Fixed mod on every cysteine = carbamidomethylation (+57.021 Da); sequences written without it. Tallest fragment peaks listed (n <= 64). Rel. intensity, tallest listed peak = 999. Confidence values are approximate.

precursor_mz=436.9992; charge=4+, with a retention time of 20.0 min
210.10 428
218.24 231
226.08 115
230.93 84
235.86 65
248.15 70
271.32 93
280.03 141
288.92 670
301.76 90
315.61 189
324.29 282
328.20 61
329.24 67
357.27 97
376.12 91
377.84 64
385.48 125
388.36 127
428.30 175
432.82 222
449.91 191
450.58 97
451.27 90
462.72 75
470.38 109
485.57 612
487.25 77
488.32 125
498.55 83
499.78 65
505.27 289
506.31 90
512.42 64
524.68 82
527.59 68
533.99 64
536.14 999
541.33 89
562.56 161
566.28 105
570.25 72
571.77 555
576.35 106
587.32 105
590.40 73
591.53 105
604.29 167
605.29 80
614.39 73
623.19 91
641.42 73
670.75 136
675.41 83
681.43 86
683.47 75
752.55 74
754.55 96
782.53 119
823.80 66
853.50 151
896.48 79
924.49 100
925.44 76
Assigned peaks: 218.24 y2, 248.15 b2, 376.12 b3, 388.36 y4, 432.82 parent-H2O++++, 449.91 y9++, 485.57 y10++, 487.25 b4-H2O, 505.27 b4, 506.31 b4 isotope, 536.14 y11++, 571.77 y12++, 576.35 a5, 587.32 b11++ or b5-NH3, 604.29 b5, 605.29 b5 isotope, 623.19 b12++, 675.41 b6
Peptide: CSKEVATAIRGAIVAAK
Posterior probability: 99%
Other candidates: none
Mods: only the fixed ones | Calculated mass: 1743.9665 Da | Share of listed intensity explained: 43% | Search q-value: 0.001 | Taxon: Caenorhabditis elegans | Neutral mass: 1743.968 Da | Residues the ladder does not order: C1-S2, I9-A12, V14-A15, A16-K17

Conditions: Sample source (organism): Caenorhabditis elegans. Young adult worms homogenized in NP-40 lysis buffer, Benzonase-treated; insoluble pellet washed, amyloids recovered in water washes and salted out with 200 mM NaCl; trypsin and chymotrypsin digestion; Orbitrap Fusion Lumos LC-MS/MS. Sample details: strain: N2; genotype: wild type; material: whole worms; time: young adult; extract: amyloid enrichment (water-recovered, NaCl-precipitated insoluble fraction). For digestion, trypsin was used. MS instrument: Orbitrap Fusion Lumos | fragmentation: HCD. The fragment scans are low resolution (about ±0.5 m/z).